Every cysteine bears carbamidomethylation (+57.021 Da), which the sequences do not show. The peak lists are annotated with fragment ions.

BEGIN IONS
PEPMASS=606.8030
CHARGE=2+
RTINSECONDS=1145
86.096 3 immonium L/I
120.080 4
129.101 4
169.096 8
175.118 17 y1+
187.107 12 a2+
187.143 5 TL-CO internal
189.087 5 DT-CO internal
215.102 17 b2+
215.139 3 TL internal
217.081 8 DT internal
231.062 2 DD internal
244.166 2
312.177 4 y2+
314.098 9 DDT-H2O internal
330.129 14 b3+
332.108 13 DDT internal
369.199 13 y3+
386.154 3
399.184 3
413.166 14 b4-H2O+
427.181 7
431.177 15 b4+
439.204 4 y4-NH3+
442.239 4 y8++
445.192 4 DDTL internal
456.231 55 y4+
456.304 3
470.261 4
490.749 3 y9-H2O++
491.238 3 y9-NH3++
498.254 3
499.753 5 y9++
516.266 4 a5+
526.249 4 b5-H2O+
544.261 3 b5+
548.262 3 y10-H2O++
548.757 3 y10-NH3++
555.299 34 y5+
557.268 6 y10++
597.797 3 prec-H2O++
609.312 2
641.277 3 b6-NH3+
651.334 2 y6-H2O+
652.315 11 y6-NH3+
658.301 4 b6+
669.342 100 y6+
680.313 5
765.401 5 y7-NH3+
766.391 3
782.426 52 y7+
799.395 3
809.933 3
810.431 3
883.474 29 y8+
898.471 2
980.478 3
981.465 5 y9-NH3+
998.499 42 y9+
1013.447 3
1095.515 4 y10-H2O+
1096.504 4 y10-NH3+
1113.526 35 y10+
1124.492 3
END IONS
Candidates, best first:
#1 VDDTLNVSGHR: confident, 99%
Modifications: none
Calculated monoisotopic mass: 1211.5895 Da
Precursor mass error: +1.6 ppm
Bond coverage: 10 of 10
Protein: Acetyl-coenzyme A synthetase (TGME49_266640, A0A125YT21)
Protein's organism: Toxoplasma gondii
Residues the ladder does not order: none

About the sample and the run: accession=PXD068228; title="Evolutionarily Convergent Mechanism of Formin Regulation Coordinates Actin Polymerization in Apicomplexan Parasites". The sample material stems from Toxoplasma gondii ME49. Experimental condition: strain: ME49; extract: in-gel tryptic digest. Proteolysis was carried out with trypsin. Data were collected on Orbitrap Eclipse.